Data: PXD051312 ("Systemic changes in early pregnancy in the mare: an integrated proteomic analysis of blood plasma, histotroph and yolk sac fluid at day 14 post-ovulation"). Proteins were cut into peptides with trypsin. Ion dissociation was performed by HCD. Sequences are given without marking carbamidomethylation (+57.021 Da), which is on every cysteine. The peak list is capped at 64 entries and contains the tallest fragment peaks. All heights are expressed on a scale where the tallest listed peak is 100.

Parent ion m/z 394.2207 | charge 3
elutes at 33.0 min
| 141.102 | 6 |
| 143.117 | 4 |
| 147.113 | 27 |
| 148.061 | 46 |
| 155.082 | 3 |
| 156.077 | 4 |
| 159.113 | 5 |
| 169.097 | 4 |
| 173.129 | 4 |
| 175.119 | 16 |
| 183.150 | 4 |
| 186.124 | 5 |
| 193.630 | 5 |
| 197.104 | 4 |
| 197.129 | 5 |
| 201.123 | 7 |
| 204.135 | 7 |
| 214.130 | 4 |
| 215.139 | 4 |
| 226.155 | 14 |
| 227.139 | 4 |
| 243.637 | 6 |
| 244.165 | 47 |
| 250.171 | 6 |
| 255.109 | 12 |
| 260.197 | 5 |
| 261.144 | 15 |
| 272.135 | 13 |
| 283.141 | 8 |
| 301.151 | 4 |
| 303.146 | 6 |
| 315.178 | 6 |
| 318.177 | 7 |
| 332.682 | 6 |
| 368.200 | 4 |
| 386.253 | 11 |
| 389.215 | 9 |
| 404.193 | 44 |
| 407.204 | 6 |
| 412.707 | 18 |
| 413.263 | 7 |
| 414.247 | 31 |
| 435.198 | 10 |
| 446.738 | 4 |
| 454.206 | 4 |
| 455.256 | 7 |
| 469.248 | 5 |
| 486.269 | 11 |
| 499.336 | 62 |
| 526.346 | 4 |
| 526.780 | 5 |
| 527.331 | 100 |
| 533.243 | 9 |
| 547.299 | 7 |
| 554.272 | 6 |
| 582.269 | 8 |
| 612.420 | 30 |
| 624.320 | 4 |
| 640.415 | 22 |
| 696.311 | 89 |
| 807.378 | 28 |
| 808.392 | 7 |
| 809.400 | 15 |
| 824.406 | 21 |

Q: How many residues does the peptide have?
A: The peptide is 9 residues long.

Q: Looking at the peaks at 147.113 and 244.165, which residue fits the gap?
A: Observed 97.052, residue mass 97.053, matched to proline (P).

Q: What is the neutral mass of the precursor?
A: From (m/z − 1.00728) × 3 we get 1179.640 Da.

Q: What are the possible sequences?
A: KYRNFDIPK 98%

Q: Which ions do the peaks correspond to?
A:
y2 244.17
b6-17^2 404.19
b6-17 807.38
y1 147.11
b6 824.41
b6^2 412.71
y2-18 226.16
RNFD internal 533.24
y8^2 526.78
b7^2 469.25
y2-17 227.14